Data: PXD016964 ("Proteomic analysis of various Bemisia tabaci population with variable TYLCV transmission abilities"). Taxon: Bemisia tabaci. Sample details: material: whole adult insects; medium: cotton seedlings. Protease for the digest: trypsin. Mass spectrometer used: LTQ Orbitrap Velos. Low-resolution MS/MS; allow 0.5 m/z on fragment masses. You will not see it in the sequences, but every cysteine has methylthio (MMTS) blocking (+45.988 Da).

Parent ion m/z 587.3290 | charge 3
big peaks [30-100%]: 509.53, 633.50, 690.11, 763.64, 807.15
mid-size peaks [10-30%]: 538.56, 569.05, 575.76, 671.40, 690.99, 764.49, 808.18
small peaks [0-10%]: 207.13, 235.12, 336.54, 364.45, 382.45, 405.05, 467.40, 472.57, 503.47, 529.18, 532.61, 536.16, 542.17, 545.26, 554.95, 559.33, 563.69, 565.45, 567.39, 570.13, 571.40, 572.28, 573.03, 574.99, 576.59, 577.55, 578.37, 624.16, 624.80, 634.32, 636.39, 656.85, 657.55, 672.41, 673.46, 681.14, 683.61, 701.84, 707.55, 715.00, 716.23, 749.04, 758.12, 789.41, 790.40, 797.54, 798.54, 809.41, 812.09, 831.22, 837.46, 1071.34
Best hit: FSFLESLKHPINTVK
Match confidence: 99%
Theoretical neutral mass: 1758.9669 Da
Mass error: -1.0 ppm
Organism: Bemisia tabaci
Order taken from the database: F1-S2, S6-H9, P10-K15
Peaks accounted for:
- 235.12: b2
- 336.54: y6++
- 509.53: y13+++
- 538.56: y14+++ or b14+++
- 545.26: b9++
- 569.05: y10++
- 624.16: b5
- 633.50: y11++
- 671.40: y6
- 672.41: y6 iso1
- 690.11: y12++
- 763.64: y13++
- 798.54: b14-H2O++ or y14-NH3++
- 807.15: y14++ or b14++